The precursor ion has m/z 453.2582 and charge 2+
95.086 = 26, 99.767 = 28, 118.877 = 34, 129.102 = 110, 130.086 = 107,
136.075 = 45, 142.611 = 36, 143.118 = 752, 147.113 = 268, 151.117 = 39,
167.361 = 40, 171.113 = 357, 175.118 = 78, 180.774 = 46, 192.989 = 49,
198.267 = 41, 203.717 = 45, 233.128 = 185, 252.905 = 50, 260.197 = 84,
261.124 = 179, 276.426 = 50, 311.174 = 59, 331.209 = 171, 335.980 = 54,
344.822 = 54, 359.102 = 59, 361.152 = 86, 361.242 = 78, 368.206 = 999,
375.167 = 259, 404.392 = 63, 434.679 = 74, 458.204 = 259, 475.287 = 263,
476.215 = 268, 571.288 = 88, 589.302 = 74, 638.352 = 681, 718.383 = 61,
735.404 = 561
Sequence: VAPYNTIK (near certain, 99%)
Mods: none
Chemical formula: C42H68N10O12
Intensity explained: 78%
Cleavages seen: 6 of 7
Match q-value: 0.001
Source protein: SprB (sprB, A1E5U5)
Neutral mass: 904.502 Da
Peak identities: 129.10 y1-H2O; 130.09 y1-NH3; 136.08 immonium Y; 143.12 a2; 147.11 y1; 171.11 b2; 233.13 PY-CO internal; 260.20 y2; 261.12 PY internal; 361.24 y3; 368.21 y6++; 375.17 PYN internal; 475.29 y4; 476.22 PYNT internal; 589.30 PYNTI internal; 638.35 y5; 718.38 y6-NH3; 735.40 y6

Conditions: The sample under study is from Flavobacterium johnsoniae UW101. Conditions of this sample: strain: UW101; extract: SDS-PAGE gel bands, trypsin digest. Enzymatic digestion was performed using trypsin. Data acquired on Orbitrap Fusion Lumos.